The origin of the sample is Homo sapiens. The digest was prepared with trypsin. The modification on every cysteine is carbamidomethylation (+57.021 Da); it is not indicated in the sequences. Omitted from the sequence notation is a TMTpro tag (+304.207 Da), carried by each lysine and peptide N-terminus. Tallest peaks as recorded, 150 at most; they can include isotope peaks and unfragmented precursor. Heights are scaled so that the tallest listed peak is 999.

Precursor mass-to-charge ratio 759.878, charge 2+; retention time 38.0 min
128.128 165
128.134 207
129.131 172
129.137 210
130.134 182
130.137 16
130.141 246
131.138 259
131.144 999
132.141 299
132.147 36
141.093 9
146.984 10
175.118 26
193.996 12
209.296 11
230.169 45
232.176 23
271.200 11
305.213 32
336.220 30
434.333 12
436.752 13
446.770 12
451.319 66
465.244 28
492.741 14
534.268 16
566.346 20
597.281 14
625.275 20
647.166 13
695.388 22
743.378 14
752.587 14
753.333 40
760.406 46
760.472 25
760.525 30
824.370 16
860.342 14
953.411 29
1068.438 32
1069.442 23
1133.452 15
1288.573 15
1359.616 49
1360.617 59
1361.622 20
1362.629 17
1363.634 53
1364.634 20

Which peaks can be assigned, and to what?
451.319 = y1 +K | 566.346 = y2 +D | 695.388 = y3 +E | 465.244 = b1 +C | 625.275 = b2 +C | 753.333 = b3 +Q | 824.370 = b4 +A | 953.411 = b5 +E | 1068.438 = b6 +D | 597.281 = a2 | 305.213 = tag ion | 128.128 = tag reporter | 128.134 = tag reporter | 129.131 = tag reporter | 129.137 = tag reporter | 130.134 = tag reporter | 130.137 = tag reporter | 130.141 = tag reporter | 131.138 = tag reporter | 131.144 = tag reporter | 132.141 = tag reporter | 132.147 = tag reporter | 1069.442 = b6 iso1

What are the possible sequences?
CCQAEDK
Probability: 0.99
Next best: none close

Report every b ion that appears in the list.
b1, b2, b3, b4, b5 and b6.

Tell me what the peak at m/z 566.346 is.
m/z 566.346 corresponds to y2, i.e. the last 2 residues (DK), charge 1+.